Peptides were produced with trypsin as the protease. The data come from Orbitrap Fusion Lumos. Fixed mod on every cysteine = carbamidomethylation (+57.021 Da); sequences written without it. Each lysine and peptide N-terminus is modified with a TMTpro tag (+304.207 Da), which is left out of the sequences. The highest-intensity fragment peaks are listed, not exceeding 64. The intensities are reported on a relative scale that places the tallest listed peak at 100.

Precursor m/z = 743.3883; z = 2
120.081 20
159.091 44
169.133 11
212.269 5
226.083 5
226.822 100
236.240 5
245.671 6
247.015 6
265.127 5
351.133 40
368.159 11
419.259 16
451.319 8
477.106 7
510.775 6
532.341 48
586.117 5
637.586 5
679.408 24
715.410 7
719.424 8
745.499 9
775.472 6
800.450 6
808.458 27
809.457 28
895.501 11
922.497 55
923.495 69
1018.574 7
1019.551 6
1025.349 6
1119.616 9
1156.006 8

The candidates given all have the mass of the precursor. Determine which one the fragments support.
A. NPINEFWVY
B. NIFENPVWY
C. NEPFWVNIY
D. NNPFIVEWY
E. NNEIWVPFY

NIFENPVWY, listed as B. Count the b and y ions that match: 2 for A, 7 for B, 1 for C, 2 for D and 1 for E.

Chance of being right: 99%
Interpreted peaks:
mz,ion
922.497,b5
532.341,b2
159.091,imm W
808.458,b4
679.408,b3
120.081,imm F
419.259,b1
368.159,y2
1019.551,b6